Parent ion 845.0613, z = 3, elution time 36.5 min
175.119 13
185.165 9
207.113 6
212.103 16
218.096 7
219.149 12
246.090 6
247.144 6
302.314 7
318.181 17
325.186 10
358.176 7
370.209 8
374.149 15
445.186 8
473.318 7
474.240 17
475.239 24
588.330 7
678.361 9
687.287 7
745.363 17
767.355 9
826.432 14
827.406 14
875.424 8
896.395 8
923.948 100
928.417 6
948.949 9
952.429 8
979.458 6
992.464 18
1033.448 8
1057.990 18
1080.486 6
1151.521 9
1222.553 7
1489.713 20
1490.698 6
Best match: NMQANQPPYPGLAAQSSMTHSFR
How sure: 0.99
Mods: none | Formula: C108H165N33O34S2 | Explained intensity: 48% | Neutral mass: 2532.162 Da
Fragment matches: 175.119 y1; 218.096 a2; 246.090 b2; 358.176 int PPY; 374.149 b3; 445.186 b4; 687.287 b6; 745.363 y14++; 875.424 y16++; 923.948 y17++; 952.429 y8; 979.458 y18-NH3++; 1080.486 y9; 1151.521 y10; 1222.553 y11; 1489.713 y14

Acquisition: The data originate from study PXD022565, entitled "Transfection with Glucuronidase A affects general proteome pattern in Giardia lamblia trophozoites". Organism(s): Giardia duodenalis assemblage B. Sample details: strain: WBC6; material: trophozoites; genotype: wild type (untransfected); medium: modified TYI-S-33. The digest was prepared with trypsin. For these measurements the instrument was Q Exactive HF and fragmentation was done by HCD.